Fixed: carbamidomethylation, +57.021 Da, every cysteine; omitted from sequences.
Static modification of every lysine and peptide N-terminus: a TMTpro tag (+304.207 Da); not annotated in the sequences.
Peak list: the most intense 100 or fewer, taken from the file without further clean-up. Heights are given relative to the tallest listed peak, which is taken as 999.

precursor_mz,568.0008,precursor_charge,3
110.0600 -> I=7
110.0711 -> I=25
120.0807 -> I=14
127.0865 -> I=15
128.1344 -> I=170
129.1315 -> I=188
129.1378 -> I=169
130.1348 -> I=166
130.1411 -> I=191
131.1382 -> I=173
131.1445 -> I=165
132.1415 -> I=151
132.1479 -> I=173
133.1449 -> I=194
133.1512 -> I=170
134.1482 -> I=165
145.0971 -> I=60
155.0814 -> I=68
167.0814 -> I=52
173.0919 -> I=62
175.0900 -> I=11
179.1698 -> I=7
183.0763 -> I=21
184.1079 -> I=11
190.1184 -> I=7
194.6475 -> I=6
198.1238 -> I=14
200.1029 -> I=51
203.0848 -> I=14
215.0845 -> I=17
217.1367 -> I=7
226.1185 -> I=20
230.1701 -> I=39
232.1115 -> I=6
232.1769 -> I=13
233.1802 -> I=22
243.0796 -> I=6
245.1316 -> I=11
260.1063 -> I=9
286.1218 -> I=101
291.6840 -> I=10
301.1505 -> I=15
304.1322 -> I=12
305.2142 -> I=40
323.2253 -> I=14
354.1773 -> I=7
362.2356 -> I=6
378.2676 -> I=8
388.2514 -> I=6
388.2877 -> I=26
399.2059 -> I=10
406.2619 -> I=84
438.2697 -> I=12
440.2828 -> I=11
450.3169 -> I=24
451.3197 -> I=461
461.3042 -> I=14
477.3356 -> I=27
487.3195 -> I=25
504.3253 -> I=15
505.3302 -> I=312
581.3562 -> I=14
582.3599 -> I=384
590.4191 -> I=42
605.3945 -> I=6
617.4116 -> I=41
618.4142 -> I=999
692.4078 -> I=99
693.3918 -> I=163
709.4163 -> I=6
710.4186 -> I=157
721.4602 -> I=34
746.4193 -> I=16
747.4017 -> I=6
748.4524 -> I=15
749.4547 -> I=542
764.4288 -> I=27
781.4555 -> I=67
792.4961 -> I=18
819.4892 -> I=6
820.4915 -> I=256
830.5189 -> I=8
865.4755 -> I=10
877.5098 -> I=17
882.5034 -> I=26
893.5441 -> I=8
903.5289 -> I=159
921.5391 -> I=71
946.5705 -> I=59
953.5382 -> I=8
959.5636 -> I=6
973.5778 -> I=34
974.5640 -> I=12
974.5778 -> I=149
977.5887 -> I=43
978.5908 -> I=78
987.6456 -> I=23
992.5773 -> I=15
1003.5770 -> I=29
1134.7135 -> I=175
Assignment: TVLMATAQMK, 99%
Formula: C62[13C]14H134N14[15N]4O20S2 | Theoretical neutral mass: 1700.9814 Da | Mass error: -0.5 ppm | Cleavages seen: 9 of 9 | Precursor neutral mass: 1700.981 Da | Order not shown by the fragments: none
Ions assigned:
| m/z | ion |
|---|---|
| 451.3197 | y1 |
| 582.3599 | y2 |
| 291.6840 | y2²⁺ |
| 710.4186 | y3 |
| 781.4555 | y4 |
| 882.5034 | y5 |
| 953.5382 | y6 |
| 406.2619 | b1 |
| 505.3302 | b2 |
| 618.4142 | b3 |
| 749.4547 | b4 |
| 820.4915 | b5 |
| 921.5391 | b6 |
| 992.5773 | b7 |
| 692.4078 | y3-H2O |
| 693.3918 | y3-NH3 |
| 764.4288 | y4-NH3 |
| 865.4755 | y5-NH3 |
| 487.3195 | b2-H2O |
| 903.5289 | b6-H2O |
| 974.5640 | b7-H2O |
| 378.2676 | a1 |
| 477.3356 | a2 |
| 590.4191 | a3 |
| 721.4602 | a4 |
| 792.4961 | a5 |
| 893.5441 | a6 |
| 145.0971 | int. AT-CO |
| 155.0814 | int. AT-H2O |
| 173.0919 | int. AT |
| 175.0900 | int. MA-CO |
| 200.1029 | int. AQ |
| 203.0848 | int. MA |
| 217.1367 | int. LM-CO |
| 232.1115 | int. QM-CO |
| 245.1316 | int. LM |
| 260.1063 | int. QM |
| 286.1218 | int. MAT-H2O |
| 301.1505 | int. TAQ |
| 304.1322 | int. MAT |
| 305.2142 | intact tag |
| 128.1344 | tag reporter |
| 129.1315 | tag reporter |
| 129.1378 | tag reporter |
| 130.1348 | tag reporter |
| 130.1411 | tag reporter |
| 131.1382 | tag reporter |
| 131.1445 | tag reporter |
| 132.1415 | tag reporter |
| 132.1479 | tag reporter |
| 133.1449 | tag reporter |
| 133.1512 | tag reporter |
| 134.1482 | tag reporter |

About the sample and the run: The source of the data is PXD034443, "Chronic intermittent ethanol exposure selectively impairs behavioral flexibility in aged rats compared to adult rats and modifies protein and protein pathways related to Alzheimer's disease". Organism of origin: Rattus norvegicus. Sample conditions: material: hippocampus; time: aged (70 weeks old at start); tmt mix: ethanol gavage and water gavage rats; fraction: 19. Enzyme: trypsin. Data were collected on Q Exactive HF.